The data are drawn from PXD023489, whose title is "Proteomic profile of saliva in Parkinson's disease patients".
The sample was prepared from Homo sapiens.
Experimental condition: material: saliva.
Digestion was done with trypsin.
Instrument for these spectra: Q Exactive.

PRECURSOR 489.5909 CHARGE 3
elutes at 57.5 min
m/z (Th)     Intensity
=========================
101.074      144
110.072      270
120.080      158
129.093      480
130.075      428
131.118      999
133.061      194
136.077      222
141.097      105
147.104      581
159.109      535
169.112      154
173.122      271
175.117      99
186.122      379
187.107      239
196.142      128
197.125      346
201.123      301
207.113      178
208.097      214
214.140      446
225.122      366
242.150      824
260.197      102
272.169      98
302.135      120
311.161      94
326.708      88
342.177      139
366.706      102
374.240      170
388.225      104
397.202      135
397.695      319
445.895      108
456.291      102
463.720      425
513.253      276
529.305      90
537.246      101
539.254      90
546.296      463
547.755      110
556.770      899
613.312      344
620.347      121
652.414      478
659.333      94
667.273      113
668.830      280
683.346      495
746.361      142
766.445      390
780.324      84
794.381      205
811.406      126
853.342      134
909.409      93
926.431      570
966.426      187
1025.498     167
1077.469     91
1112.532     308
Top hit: LQISVDQHGDNLK
Confidence in the match: confident
Also possible: none
Elemental formula: C62H103N19O22 | Explained intensity: 43% | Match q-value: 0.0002 | Species: Homo sapiens | Measured neutral mass: 1465.751 Da | Stretches of unproven order: L1-Q2, H8-D10, L12-K13
Interpreted peaks: 556.770 y10++; 242.150 b2; 926.431 y8; 683.346 y6; 463.720 y8++; 225.122 b2-NH3; 613.312 y11++; 397.695 y7-NH3++; 1112.532 y10; 201.123 internal IS; 668.830 y12-NH3++; 513.253 y9++; 110.072 imm H; 187.107 internal SV; 794.381 y7-NH3; 374.240 y3; 1025.498 y9; 342.177 y6++; 397.202 y7-H2O++; 811.406 y7; 302.135 internal SVD; 260.197 y2; 909.409 y8-NH3